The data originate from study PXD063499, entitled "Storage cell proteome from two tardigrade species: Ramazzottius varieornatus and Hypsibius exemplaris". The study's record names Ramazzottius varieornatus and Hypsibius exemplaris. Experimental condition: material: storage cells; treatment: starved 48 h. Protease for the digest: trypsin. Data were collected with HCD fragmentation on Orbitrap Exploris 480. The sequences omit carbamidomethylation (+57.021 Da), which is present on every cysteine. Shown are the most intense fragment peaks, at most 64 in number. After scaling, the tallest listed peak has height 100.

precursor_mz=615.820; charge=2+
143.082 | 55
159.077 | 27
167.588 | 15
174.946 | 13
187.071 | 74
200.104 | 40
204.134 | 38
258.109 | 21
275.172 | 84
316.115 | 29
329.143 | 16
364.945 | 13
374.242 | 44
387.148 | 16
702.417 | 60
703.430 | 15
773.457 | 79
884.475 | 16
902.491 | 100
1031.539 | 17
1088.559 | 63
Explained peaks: 204.13 is y2; 275.17 is y3; 374.24 is y4; 702.42 is y7; 773.46 is y8; 902.49 is y9; 1031.54 is y10; 1088.56 is y11; 143.08 is b2; 200.10 is b3; 329.14 is b4; 884.48 is y9-H2O; 159.08 is int GE-CO; 187.07 is int GE; 258.11 is int AGE; 316.12 is int GEE
First choice: AAGEEATNIVAGK
Estimated probability: 0.99
Modifications: none | Chemical formula: C51H87N15O20 | Calculated mass: 1229.6252 Da | Share of listed intensity explained: 91% | Neutral mass: 1229.625 Da | Order not fixed by the main ion series: T7-I9, G12-K13